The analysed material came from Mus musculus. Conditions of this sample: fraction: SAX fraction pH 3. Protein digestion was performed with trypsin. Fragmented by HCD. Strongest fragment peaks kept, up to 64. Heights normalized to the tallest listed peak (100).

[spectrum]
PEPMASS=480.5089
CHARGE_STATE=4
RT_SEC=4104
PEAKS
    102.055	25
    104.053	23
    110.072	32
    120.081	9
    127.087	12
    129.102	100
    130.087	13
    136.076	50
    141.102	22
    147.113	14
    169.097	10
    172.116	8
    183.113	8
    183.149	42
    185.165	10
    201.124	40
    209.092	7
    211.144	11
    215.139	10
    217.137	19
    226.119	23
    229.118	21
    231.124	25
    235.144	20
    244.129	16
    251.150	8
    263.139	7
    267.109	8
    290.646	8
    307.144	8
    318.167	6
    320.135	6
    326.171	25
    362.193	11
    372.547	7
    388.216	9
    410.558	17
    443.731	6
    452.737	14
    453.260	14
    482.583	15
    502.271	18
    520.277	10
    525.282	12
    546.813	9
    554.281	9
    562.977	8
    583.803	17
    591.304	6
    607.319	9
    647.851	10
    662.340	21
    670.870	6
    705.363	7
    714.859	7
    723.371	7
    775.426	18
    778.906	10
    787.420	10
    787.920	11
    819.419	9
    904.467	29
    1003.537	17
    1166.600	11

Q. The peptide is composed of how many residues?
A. 16 residues long.

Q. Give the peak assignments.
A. 147.11 = y1 +K; 307.14 = y2 +C[Carbamidomethyl]; 591.30 = y4 +RQ; 662.34 = y5 +A; 775.43 = y6 +I; 388.22 = y6^2; 904.47 = y7 +E; 452.74 = y7^2; 1003.54 = y8 +V; 502.27 = y8^2; 1166.60 = y9 +Y; 583.80 = y9^2; 647.85 = y10^2 +K; 705.36 = y11^2 +D; 819.42 = y13^2 +DL; 169.10 = b2 +AP; 129.10 = y1-H2O; 130.09 = y1-NH3; 443.73 = y7-H2O^2; 141.10 = a2; 326.17 = PLD internal; 520.28 = LDKY internal; 554.28 = PLDLD internal; 102.06 = imm E; 136.08 = imm Y

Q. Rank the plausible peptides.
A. APLDLDKYVEIARQC[Carbamidomethyl]K
Confidence: 99%

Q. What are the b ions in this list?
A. b2.